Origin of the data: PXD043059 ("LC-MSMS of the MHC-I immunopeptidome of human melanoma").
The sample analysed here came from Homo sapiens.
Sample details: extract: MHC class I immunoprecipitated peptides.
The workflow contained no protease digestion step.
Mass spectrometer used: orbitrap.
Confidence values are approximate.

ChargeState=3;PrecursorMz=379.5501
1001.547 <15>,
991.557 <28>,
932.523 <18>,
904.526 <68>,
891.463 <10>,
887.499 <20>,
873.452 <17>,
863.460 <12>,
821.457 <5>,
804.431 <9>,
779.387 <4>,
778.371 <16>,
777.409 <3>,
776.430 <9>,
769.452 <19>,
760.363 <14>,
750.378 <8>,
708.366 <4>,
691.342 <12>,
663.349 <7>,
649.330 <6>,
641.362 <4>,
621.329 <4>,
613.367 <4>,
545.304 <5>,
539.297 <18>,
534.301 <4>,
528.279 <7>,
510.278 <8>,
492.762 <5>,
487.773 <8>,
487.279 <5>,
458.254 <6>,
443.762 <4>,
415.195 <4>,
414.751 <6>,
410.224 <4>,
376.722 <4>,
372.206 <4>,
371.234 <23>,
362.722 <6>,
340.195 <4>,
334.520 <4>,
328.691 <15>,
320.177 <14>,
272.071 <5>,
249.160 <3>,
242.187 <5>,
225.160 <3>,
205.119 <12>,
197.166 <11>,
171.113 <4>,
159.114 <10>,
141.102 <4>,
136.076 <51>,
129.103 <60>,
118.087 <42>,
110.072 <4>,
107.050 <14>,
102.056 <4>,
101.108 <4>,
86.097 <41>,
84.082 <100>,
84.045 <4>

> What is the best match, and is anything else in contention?
KLEERLYSV
Certainty: 99%

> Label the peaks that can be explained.
84.045: imm(E-18); 84.082: imm(K-17); 86.097: imm(L/I); 101.108: a1; 102.056: imm(E); 118.087: y1; 136.076: imm(Y); 205.119: y2; 225.160: b2-17; 242.187: b2; 320.177: b5-17^2; 328.691: b5^2; 371.234: b3; 376.722: b6-17^2; 415.195: internal-EER; 458.254: b7-17^2; 510.278: b8^2; 528.279: internal-LEER; 769.452: b6; 904.526: a7; 932.523: b7; 1001.547: b8-18

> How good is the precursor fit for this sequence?
theoretical_mz=379.5485; error=+4.2 ppm.

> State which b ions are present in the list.
b2, b3, b5, b6, b7 and b8.

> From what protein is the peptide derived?
Zinc finger TRAF-type-containing protein 1 (ZFTRAF1, P0DTL6), residues 100 to 108.